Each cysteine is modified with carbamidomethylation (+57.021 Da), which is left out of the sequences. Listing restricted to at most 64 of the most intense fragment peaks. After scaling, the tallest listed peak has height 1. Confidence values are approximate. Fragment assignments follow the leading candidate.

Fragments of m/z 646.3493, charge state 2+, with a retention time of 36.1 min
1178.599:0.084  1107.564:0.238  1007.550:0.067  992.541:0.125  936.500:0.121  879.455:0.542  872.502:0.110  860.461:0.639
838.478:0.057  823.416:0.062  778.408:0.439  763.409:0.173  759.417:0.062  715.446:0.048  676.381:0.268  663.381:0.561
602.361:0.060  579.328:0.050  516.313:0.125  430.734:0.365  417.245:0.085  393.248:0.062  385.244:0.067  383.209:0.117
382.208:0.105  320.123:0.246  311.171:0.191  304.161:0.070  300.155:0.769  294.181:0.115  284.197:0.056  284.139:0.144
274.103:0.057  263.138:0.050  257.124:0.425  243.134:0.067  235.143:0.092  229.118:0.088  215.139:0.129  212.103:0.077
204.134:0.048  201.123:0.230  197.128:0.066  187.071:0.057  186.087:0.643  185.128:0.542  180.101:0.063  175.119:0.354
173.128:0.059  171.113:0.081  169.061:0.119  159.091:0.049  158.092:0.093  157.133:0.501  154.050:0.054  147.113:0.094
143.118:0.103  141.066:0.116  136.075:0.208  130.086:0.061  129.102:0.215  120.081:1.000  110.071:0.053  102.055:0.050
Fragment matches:
* 147.113 = y1+ +K
* 294.181 = y2+ +F
* 393.248 = y3+ +V
* 579.328 = y4+ +W
* 676.381 = y5+ +P
* 823.416 = y6+ +M(+15.99)
* 936.500 = y7+ +L
* 186.087 = b2+ +AN
* 257.124 = b3+ +A
* 129.102 = y1-H2O+
* 130.086 = y1-NH3+
* 759.417 = y6-CH4SO+
* 872.502 = y7-CH4SO+
* 169.061 = b2-NH3+
* 158.092 = a2+
* 284.197 = int(AVL)
* 383.209 = int(PWV)
* 120.081 = immonium F
* 159.091 = immonium W
Sequences that fit:
  ANAVLM(+15.99)PWVFK - confident, 99%
Mods: oxidation on M6 | Molecular formula: C62H94N14O14S | Matched intensity: 31% | Backbone bonds with an ion: 9 of 10 | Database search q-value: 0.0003 | Source protein: NADPH-dependent butanol dehydrogenase (COPRO5265_1050, B5Y9C1) | Species: Coprothermobacter proteolyticus | Observed mass: 1290.684 Da | Order not shown by the fragments: A1-N2
Likely also present: LADLTNFVIER, 2+, precursor 645.86. Ions: y1+ 175.119, b2+ 185.128, b3+ 300.155, y2+ 304.161, y3+ 417.245, y4+ 516.313, y5+ 663.381

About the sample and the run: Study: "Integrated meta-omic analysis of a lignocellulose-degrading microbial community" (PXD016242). Experimental condition: organism: SEM1b microbial consortium (Ruminiclostridium thermocellum, Coprothermobacter proteolyticus, Methanothermobacter thermautotrophicus and others); material: cells from culture; medium: spruce cellulose medium; time: 13 h. The proteins had been digested by trypsin. Tandem mass spectra were obtained on Q Exactive by means of HCD fragmentation.